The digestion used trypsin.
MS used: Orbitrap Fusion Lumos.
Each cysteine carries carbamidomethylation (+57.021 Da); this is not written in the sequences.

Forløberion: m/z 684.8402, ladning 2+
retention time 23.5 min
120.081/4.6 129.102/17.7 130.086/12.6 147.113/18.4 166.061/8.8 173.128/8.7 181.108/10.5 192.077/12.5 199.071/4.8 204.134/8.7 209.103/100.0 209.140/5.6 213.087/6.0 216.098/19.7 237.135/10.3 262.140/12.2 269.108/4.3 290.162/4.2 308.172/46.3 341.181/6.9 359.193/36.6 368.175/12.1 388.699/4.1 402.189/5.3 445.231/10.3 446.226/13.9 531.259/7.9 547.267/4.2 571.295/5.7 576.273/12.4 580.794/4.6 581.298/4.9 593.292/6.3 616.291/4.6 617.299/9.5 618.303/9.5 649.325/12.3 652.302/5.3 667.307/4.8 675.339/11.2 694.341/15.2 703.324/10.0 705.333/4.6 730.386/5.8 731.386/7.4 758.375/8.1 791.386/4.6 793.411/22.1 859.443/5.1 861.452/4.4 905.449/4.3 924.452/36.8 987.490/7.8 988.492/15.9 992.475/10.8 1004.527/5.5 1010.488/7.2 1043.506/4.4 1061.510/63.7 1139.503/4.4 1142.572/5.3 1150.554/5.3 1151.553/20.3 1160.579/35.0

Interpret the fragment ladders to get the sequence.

The precursor ion at m/z 684.8402 carries charge 2+, so its neutral mass is 1367.666 Da.

The y ladder begins at 19.018 (water plus a proton) and is read from the C-terminus:
y1 147.113: +128.095 = K
y2 262.140: +115.027 = D
y3 359.193: +97.053 = P
y4 446.226: +87.033 = S
y5 593.292: +147.066 = F
y6 694.341: +101.049 = T
y7 793.411: +99.070 = V
y8 924.452: +131.041 = M
y9 1061.510: +137.058 = H
y10 1160.579: +99.069 = V
Taking the last y ion from MH+ leaves 208.09 = a gap that fits A + H (order open)

b ions read from the N-terminal end; the starting point is a proton (1.007):
b2 209.103: +208.096 = a gap that fits A + H (order open)
b3 308.172: +99.069 = V
b4 445.231: +137.059 = H
b5 576.273: +131.042 = M
b6 675.339: +99.066 = V
b(n) 1010.488: +335.149 = a gap, not read here
Final b -> MH+ less water: 340.17 = a gap, not read here

Putting the steps together: (208.096 Da)VHMVTFSPDK. This is not a full sequence.

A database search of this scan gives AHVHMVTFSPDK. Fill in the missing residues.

- AH: calculated 208.096, observed 208.096
Calculated mass 1367.666 Da; observed 1367.666 Da.

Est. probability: 99%
Assigned peaks:
b2: 209.103
y9: 1061.510
b3: 308.172
y8: 924.452
y3: 359.193
y10: 1160.579
y7: 793.411
y1: 147.113
y1-H2O: 129.102
y6: 694.341
y4: 446.226
y1-NH3: 130.086
b5: 576.273
y11^2+: 649.325
y2: 262.140
int VHM: 368.175
b6: 675.339
b9-H2O: 992.475
a2: 181.108
int HV: 237.135
b4: 445.231
b7-H2O: 758.375
y9^2+: 531.259
b9: 1010.488
y3-H2O: 341.181
y5: 593.292
int PD: 213.087
int HV-CO: 209.140
y10-H2O: 1142.572
y10^2+ 13C: 581.298
imm. F: 120.081
y10^2+: 580.794
y9-H2O: 1043.506
b8-H2O: 905.449
int HM: 269.108
b3-H2O: 290.162
b7^2+: 388.699